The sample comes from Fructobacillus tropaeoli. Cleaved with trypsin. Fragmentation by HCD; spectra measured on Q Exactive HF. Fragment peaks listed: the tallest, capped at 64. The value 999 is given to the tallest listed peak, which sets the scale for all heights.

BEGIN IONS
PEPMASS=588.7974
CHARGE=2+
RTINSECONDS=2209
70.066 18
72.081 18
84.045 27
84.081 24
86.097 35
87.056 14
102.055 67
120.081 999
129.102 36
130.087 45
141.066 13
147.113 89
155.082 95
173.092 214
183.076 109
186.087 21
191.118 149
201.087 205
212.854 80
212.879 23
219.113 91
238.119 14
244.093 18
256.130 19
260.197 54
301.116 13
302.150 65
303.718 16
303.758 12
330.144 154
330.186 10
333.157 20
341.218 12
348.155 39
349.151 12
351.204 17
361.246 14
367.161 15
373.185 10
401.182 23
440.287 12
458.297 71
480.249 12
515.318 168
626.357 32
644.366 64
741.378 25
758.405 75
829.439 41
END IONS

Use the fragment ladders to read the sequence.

The neutral mass calculated from the precursor m/z 588.7974 and charge 2+ is 1175.580 Da.

The y series is read from the C-terminus and starts from water plus a proton (19.018):
y1 147.113: +128.095 = K
y2 260.197: +113.084 = L/I
y3 361.246: +101.049 = T
y4 458.297: +97.051 = P
y5 515.318: +57.021 = G
y6 644.366: +129.048 = E
y7 758.405: +114.039 = N
y8 829.439: +71.034 = A
What remains between the final y ion and the whole peptide (MH+)? 347.15 = an open gap

The b series is read from the N-terminus and starts from a proton (1.007):
b2 201.087: +200.080 = a gap that could be A + E, or C + P
b3 348.155: +147.068 = F

That gives <200.080>FANEGPTLK; these steps do not settle the rest. L is written for L/I.

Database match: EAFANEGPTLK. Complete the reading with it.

200.080 = EA (calculated 200.080)
Peptide mass: 1175.582 Da (calculated).

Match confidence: 99%
Fragment matches: 147.11 -> y1 | 260.20 -> y2 | 361.25 -> y3 | 458.30 -> y4 | 515.32 -> y5 | 644.37 -> y6 | 758.41 -> y7 | 829.44 -> y8 | 201.09 -> b2 | 348.16 -> b3 | 129.10 -> y1-H2O | 130.09 -> y1-NH3 | 440.29 -> y4-H2O | 626.36 -> y6-H2O | 741.38 -> y7-NH3 | 480.25 -> y9-NH3^2 | 183.08 -> b2-H2O | 330.14 -> b3-H2O | 401.18 -> b4-H2O | 102.06 -> a1 | 173.09 -> a2 | 155.08 -> int(GP) | 186.09 -> int(AN) | 191.12 -> int(AF-CO) | 219.11 -> int(AF) | 238.12 -> int(GPT-H2O) | 244.09 -> int(NE) | 256.13 -> int(GPT) | 301.12 -> int(NEG) | 333.16 -> int(FAN) | 70.07 -> immonium P | 84.05 -> immonium E-H2O | 84.08 -> immonium K-NH3 | 86.10 -> immonium L/I | 87.06 -> immonium N | 120.08 -> immonium F